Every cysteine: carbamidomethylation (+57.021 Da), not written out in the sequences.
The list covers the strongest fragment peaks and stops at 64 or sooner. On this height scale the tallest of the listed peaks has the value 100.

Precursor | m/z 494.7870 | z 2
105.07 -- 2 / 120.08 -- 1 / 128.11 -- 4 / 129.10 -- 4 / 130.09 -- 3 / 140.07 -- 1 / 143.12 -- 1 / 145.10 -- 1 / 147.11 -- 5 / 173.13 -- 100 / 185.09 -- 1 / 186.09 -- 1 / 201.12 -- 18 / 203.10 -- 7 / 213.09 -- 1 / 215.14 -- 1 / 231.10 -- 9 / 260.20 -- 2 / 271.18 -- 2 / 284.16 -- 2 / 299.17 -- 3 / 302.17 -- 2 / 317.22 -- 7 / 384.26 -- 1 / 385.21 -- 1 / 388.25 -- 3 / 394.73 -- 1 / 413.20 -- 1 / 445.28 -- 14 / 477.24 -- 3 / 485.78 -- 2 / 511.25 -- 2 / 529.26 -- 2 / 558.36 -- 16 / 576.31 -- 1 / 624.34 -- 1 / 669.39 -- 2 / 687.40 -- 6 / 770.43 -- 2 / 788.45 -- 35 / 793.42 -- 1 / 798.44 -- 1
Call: SITEIGAGLK
Confidence in the match: very strong
Chemical formula: C43H77N11O15 | Theoretical neutral mass: 987.5601 Da | Error: -0.6 ppm | Intensity explained: 90% | Cleavages seen: 8 of 9 | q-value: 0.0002 | Observed mass: 987.559 Da | Cleavage: one end was not made by the enzyme
Annotated peaks:
129.10: y1-H2O
130.09: y1-NH3
147.11: y1
173.13: a2
186.09: int. GAG
201.12: b2
203.10: int. TE-CO
213.09: int. TE-H2O
215.14: int. IT
231.10: int. TE
260.20: y2
284.16: b3-H2O
299.17: int. IGAG
302.17: b3
317.22: y3
388.25: y4
394.73: y8^2
413.20: b4-H2O
445.28: y5
485.78: prec-H2O^2
558.36: y6
669.39: y7-H2O
687.40: y7
770.43: y8-H2O
788.45: y8

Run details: Protease: trypsin. The instrument in this experiment was Q Exactive HF; ions were fragmented by HCD.